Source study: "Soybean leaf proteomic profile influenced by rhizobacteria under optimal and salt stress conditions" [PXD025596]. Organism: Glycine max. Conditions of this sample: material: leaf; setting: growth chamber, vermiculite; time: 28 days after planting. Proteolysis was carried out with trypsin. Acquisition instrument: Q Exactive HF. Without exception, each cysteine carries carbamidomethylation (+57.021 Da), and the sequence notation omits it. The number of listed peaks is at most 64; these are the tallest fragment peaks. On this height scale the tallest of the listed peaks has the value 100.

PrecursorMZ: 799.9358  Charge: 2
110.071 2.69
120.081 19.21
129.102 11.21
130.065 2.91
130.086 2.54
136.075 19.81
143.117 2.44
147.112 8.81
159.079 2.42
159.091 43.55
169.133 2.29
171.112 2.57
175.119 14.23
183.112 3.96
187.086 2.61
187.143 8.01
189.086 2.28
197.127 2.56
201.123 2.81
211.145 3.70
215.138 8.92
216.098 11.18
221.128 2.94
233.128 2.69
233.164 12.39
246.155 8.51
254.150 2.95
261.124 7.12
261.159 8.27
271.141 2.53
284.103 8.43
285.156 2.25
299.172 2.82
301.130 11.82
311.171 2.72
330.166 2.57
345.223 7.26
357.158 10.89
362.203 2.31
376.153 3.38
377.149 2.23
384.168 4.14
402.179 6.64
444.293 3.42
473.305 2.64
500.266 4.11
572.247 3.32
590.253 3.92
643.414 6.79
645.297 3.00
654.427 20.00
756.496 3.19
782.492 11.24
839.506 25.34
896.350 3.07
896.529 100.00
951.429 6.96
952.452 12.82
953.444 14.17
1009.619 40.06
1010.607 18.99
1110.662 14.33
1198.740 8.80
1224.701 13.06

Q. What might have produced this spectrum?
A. STWNTLGGGAPLVVAR
Estimated probability: 99%
Alternative assignments: nothing close

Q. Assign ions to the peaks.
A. int LG-CO (143.12), immonium W (159.09), int LG (171.11), y1 (175.12), int TL-CO (187.14), b2 (189.09), int TL-H2O (197.13), int PL (211.15), int TL (215.14), int NT (216.10), y2 (246.16), int LGGG (285.16), int WN (301.13), y3 (345.22), b3-H2O (357.16), int TWN-H2O (384.17), int TWN (402.18), y4 (444.29), b5-H2O (572.25), b5 (590.25), y6 (654.43), y8 (782.49), y9 (839.51), y10 (896.53), y11 (1009.62), y12 (1110.66), y13 (1224.70)

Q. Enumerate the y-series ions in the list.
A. y1, y2, y3, y4, y6, y8, y9, y10, y11, y12 and y13.

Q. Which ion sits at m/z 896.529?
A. At m/z 896.529 the ion is y10, which denotes the last 10 residues (GGGAPLVVAR), charge 1+.

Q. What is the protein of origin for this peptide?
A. glycerophosphodiester phosphodiesterase (LOC100792750, I1M6K6), residues 28 to 43.

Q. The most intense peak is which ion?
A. Identity of m/z 896.529: y10 - the last 10 residues (GGGAPLVVAR), charge 1+.